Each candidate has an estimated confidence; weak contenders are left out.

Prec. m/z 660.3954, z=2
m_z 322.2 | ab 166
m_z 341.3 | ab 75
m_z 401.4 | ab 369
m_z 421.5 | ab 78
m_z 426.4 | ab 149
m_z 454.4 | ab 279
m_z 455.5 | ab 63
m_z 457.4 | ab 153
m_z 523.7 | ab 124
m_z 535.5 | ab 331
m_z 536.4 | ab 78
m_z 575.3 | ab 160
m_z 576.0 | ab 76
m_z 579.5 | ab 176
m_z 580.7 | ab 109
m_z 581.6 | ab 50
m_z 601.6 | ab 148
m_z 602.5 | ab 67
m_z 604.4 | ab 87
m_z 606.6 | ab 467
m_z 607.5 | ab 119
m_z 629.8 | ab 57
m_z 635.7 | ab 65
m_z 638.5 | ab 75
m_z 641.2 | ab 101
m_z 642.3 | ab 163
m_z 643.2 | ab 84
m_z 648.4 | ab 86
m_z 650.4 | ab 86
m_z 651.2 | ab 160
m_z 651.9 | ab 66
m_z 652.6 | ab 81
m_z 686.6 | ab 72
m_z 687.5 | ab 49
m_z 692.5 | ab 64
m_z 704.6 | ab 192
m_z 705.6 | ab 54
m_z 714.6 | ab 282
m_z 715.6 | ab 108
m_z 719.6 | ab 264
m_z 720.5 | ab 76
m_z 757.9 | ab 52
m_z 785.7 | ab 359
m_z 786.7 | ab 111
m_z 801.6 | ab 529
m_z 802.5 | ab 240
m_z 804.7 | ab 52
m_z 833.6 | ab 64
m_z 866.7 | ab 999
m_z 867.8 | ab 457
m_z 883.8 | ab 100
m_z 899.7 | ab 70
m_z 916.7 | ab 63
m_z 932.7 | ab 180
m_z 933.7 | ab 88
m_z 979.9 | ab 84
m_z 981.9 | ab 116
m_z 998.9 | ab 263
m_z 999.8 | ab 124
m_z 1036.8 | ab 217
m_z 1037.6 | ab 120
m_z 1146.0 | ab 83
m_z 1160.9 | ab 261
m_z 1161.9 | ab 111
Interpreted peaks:
- y2 +FR, 322.2
- y3 +V, 421.5
- y4 +N, 535.5
- y5 +A, 606.6
- y6 +L, 719.6
- y7 +F, 866.7
- y8 +I, 979.9
- y9 +G, 1036.8
- b4, 341.3
- b5 +I, 454.4
- b6 +F, 601.6
- b7 +L, 714.6
- b8 +A, 785.7
- b9 +N, 899.7
- b10 +V, 998.9
- b11 +F, 1146.0
- b10-NH3, 981.9
- a5, 426.4
- a7, 686.6
- b5 isotope, 455.5
- y4 isotope, 536.4
- b6 isotope, 602.5
- y5 isotope, 607.5
- b7 isotope, 715.6
- y6 isotope, 720.5
- b8 isotope, 786.7
- y7 isotope, 867.8
- b10 isotope, 999.8
- y9 isotope, 1037.6
Candidates:
1) GILGIFLANVFR	near certain
Modifications: none
Chemical formula: C64H102N16O14
Calculated mass: 1318.7761 Da
Mass error: +0.1 ppm
Cleavages seen: 9 of 11
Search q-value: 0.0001
Observed mass: 1318.776 Da

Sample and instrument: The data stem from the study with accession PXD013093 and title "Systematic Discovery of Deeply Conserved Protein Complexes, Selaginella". In terms of species, the sample is from Selaginella moellendorffii. The digest was prepared with trypsin. Acquired on Orbitrap Fusion Lumos. Fragment tolerance: 0.5 m/z.